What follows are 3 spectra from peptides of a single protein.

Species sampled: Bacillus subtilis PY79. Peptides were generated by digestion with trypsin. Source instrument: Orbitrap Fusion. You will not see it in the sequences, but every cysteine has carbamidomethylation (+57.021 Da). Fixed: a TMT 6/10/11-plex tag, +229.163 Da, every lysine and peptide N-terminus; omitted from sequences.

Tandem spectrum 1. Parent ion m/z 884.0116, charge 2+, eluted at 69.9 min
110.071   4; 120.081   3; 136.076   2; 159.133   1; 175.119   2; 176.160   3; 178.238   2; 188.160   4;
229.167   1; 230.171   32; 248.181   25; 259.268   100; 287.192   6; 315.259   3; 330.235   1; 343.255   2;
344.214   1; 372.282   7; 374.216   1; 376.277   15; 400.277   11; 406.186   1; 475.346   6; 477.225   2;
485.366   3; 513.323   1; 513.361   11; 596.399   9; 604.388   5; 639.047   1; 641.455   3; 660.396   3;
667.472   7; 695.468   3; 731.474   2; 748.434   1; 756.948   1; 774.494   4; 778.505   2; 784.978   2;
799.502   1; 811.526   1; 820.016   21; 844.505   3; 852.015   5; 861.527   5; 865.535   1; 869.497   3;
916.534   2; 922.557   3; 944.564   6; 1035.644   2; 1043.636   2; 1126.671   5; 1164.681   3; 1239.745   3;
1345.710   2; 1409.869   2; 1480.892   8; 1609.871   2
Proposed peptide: GLLM[+15.9949]VM[+15.9949]SGIEVK
How sure: 0.99
Other candidates: n/a
Assigned peaks: whole tag = 230.171, y1 = 376.277, b2 = 400.277, b3 = 513.361, b4-CH4SO = 596.399, a2 = 372.282, b1 = 287.192, y2 = 475.346, y7-CH4SO = 944.564, y6 = 861.527, y3 = 604.388, precursor-CH4SO++ = 852.015, y5 = 774.494, b5-CH4SO = 695.468, y6-NH3 = 844.505, b4 = 660.396, a3 = 485.366, y8-CH4SO = 1043.636

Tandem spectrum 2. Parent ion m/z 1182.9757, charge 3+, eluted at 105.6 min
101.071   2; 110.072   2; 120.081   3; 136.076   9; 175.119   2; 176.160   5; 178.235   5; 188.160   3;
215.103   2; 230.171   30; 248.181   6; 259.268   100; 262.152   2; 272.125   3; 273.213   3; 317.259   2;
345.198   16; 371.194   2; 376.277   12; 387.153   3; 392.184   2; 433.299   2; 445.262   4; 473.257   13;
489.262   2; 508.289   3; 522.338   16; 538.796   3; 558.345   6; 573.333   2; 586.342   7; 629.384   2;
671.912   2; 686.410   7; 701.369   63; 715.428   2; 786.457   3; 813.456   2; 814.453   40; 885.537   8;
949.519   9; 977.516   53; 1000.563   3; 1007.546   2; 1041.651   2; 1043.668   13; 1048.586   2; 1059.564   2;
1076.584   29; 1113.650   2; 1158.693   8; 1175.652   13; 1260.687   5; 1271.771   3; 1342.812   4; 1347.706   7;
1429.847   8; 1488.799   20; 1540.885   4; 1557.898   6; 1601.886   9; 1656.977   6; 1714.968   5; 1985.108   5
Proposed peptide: DQLDLYVVGDVDSNQVQSAIDKYFK
How sure: 0.90
Other candidates: n/a
Assigned peaks: b4 = 701.369, b6 = 977.516, b5 = 814.453, whole tag = 230.171, b7 = 1076.584, y4++ = 522.338, b1 = 345.198, b2 = 473.257, y4 = 1043.668, b8 = 1175.652, y1 = 376.277, a6 = 949.519, immonium Y = 136.076, y5 = 1158.693, y8 = 1429.847, b3 = 586.342, b10 = 1347.706, y3 = 686.410, y9 = 1557.898, y10 = 1656.977, a3 = 558.345, a2 = 445.262, y7 = 1342.812, y9-NH3 = 1540.885, y6 = 1271.771, a5 = 786.457, immonium F = 120.081, GDVD internal = 387.153, VGD internal = 272.125, a7 = 1048.586, VVGD internal = 371.194, y8++ = 715.428, y7++ = 671.912, immonium Q = 101.071, DV internal = 215.103, DLY internal = 392.184, b7-NH3 = 1059.564

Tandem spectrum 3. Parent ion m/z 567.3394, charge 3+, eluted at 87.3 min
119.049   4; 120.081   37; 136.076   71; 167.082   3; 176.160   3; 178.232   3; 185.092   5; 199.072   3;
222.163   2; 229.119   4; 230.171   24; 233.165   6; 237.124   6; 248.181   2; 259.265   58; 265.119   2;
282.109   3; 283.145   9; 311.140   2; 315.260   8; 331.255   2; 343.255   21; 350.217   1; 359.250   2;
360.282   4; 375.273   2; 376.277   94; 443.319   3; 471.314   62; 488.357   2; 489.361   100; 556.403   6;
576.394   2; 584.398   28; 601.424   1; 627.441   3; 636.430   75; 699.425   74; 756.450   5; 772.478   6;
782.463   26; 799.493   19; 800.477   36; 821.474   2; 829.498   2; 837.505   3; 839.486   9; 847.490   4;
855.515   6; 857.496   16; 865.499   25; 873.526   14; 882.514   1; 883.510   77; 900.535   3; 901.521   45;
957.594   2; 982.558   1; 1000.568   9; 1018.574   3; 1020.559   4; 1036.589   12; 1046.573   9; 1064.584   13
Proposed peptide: IQLDTTYFLK
How sure: 0.99
Other candidates: n/a
Assigned peaks: y2 = 489.361, y1 = 376.277, b6-H2O = 883.510, y3 = 636.430, b4 = 699.425, immonium Y = 136.076, b2 = 471.314, b6 = 901.521, immonium F = 120.081, b5 = 800.477, b3 = 584.398, b5-H2O = 782.463, whole tag = 230.171, b1 = 343.255, y4 = 799.493, a6 = 873.526, b7 = 1064.584, a7 = 1036.589, YF-CO internal = 283.145, b7-H2O = 1046.573, a1 = 315.260, a3 = 556.403, a5 = 772.478, TY-CO internal = 237.124, LD internal = 229.119, y5 = 900.535, a2 = 443.319, YF internal = 311.140, y1-NH3 = 359.250, TY internal = 265.119

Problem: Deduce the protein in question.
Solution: Probable inactive metalloprotease YmfF (ymfF, O31764).

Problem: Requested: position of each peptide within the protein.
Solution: DQLDLYVVGDVDSNQVQSAIDKYFK (201-225), GLLMVMSGIEVK (315-326), IQLDTTYFLK (411-420).

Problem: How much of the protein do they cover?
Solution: 11%, that is 47 of 426 residues.